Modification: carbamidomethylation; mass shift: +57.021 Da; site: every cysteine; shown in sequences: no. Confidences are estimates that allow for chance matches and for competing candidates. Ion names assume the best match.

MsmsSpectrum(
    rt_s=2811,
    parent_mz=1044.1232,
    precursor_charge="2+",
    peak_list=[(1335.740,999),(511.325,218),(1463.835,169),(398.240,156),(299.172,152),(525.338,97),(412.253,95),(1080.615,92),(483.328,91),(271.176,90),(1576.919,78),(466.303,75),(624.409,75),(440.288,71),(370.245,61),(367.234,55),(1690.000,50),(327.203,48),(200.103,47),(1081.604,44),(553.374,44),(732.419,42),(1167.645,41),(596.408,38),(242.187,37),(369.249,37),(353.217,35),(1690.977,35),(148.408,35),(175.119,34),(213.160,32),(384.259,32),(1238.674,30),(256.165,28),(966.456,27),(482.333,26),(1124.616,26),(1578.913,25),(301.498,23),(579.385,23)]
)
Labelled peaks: 175.119 (y1 +R), 1080.615 (y12), 1167.645 (y13 +S), 1335.740 (y15 +PA), 1463.835 (y16 +K), 732.419 (y16^2), 1576.919 (y17 +L), 1690.000 (y18 +L), 200.103 (b3 +AAG), 299.172 (b4 +V), 398.240 (b5 +V), 511.325 (b6 +L), 624.409 (b7 +L), 271.176 (a4), 370.245 (a5), 483.328 (a6), 213.160 (int VL), 242.187 (int LK), 256.165 (int GVV), 327.203 (int AGVV), 369.249 (int GVVL)
First choice: AAGVVLLKPASPGTGVIAGGPVR, high
PTMs: none; Formula: C94H163N27O26; Precursor error: +2.7 ppm; Cleavages seen: 9 of 22

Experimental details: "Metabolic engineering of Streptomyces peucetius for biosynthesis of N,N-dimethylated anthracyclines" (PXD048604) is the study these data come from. Sample origin: Streptomyces peucetius subsp. caesius. The proteins were cleaved with trypsin. How were the spectra acquired? On Q Exactive HF, using HCD.